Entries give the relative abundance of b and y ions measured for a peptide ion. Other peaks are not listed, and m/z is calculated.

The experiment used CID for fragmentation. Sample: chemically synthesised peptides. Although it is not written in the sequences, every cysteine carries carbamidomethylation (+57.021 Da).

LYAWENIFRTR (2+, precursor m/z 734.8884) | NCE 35
276.17 22 y(2)+
277.15 53 b(2)+
346.71 4 y(5)++
348.19 29 b(3)+
403.74 73 y(6)++
432.27 12 y(3)+
468.26 6 y(7)++
534.27 8 b(4)+
561.30 41 y(8)++
579.34 25 y(4)+
596.81 100 y(9)++
647.83 6 b(10)++
663.31 18 b(5)+
678.35 39 y(10)++
692.42 37 y(5)+
777.36 16 b(6)+
806.46 73 y(6)+
890.44 10 b(7)+
935.51 24 y(7)+
1037.51 6 b(8)+
1121.59 12 y(8)+
1192.62 16 y(9)+
1193.61 45 b(9)+
1294.66 41 b(10)+

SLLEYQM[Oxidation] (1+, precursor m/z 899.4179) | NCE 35
294.11 36 y(2)+
314.21 4 b(3)+
443.25 18 b(4)+
457.18 100 y(3)+
586.22 32 y(4)+
606.31 38 b(5)+
699.30 90 y(5)+
734.37 91 b(6)+
812.39 2 y(6)+

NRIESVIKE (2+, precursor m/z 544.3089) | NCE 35
271.15 1 b(2)+
276.16 19 y(2)+
389.24 7 y(3)+
470.78 2 b(8)++
487.29 1 y(8)++
513.28 11 b(4)+
575.34 5 y(5)+
600.31 3 b(5)+
699.38 35 b(6)+
812.46 100 b(7)+
817.47 1 y(7)+
940.56 6 b(8)+

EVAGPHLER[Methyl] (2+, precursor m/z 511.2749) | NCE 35
189.13 8 y(1)+
229.12 6 b(2)+
284.66 6 y(4)++
300.16 2 b(3)+
318.18 8 y(2)+
333.19 15 y(5)++
357.18 2 b(4)+
361.70 26 y(6)++
397.22 100 y(7)++
431.26 11 y(3)+
446.75 19 y(8)++
454.23 3 b(5)+
568.32 4 y(4)+
591.29 3 b(6)+
665.37 24 y(5)+
704.37 4 b(7)+
722.39 26 y(6)+
793.43 36 y(7)+
833.42 7 b(8)+

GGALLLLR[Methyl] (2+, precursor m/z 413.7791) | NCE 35
186.09 12 b(3)+
189.13 33 y(1)+
299.17 63 b(4)+
302.22 46 y(2)+
321.24 7 y(5)++
356.76 11 y(6)++
385.27 11 y(7)++
525.34 38 b(6)+
528.39 100 y(4)+
638.42 17 b(7)+
641.47 15 y(5)+
712.51 1 y(6)+

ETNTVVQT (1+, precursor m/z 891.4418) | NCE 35
347.19 9 y(3)+
446.19 12 b(4)+
545.26 98 b(5)+
547.31 5 y(5)+
644.33 100 b(6)+
661.35 12 y(6)+
772.38 68 b(7)+